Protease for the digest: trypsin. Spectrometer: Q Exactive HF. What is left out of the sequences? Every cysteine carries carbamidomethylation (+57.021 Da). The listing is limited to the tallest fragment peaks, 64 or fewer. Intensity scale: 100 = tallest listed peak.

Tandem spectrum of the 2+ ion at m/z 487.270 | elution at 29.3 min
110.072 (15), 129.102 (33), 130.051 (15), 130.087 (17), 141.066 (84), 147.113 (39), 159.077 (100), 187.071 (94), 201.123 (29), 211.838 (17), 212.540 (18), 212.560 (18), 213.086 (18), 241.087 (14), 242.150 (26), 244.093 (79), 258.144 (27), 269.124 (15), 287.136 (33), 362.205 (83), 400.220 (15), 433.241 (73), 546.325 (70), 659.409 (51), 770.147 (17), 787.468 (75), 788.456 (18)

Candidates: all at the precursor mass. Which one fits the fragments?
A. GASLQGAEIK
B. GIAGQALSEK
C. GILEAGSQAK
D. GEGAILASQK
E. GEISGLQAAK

GEGAILASQK, option D. For the b and y ions, the match counts are 1 for A, 2 for B, 2 for C, 8 for D and 3 for E.

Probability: 0.99
Assigned peaks: 129.10: y1-H2O, 130.09: y1-NH3, 147.11: y1, 159.08: a2, 187.07: b2, 242.15: GAI internal, 244.09: b3, 258.14: y2-NH3, 269.12: ASQ-H2O internal, 287.14: ASQ internal, 362.21: y3, 400.22: LASQ internal, 433.24: y4, 546.33: y5, 659.41: y6, 787.47: y8